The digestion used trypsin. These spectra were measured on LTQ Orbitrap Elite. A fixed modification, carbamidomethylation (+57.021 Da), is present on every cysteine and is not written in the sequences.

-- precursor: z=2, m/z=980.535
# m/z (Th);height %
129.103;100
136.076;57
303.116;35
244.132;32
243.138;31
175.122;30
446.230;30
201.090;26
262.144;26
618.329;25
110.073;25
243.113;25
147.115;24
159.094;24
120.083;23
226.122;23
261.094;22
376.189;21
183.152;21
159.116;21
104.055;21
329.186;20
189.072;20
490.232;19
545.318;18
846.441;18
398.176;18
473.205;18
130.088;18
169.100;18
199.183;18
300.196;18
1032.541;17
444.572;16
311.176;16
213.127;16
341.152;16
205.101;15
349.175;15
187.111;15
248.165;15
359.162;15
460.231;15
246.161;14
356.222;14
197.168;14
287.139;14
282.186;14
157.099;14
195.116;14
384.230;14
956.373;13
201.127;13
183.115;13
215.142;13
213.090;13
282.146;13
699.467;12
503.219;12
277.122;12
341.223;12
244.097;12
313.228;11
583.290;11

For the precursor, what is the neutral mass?
The m/z less the proton mass (1.00728), all multiplied by 2, is 1959.055 Da.

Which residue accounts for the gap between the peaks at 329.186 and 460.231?
They sit 131.045 apart, and that matches methionine (M) (residue mass 131.040).

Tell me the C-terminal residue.
That is lysine (K).

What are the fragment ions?
imm. M at 104.055; y(1)-H2O at 129.103; y(1)-NH3 at 130.088; y(1) at 147.115; b(2)-NH3 at 183.115; y(2)-H2O at 244.132; y(2) at 262.144; int. LSV-H2O at 282.186; int. LSV at 300.196; b(3)-H2O at 311.176; b(3) at 329.186; int. LEL at 356.222; y(3)-NH3 at 359.162; y(3) at 376.189; b(4) at 460.231; y(4)-NH3 at 473.205; y(4) at 490.232; y(5) at 618.329; y(7) at 846.441; y(9) at 1032.541

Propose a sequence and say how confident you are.
KAEMLELLSVLDKNNDK (secure, 99%)

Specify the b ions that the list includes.
b3 and b4.

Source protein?
Uncharacterized protein (CLF_104621, G7YNX5, Clonorchis sinensis), residues 7 to 23.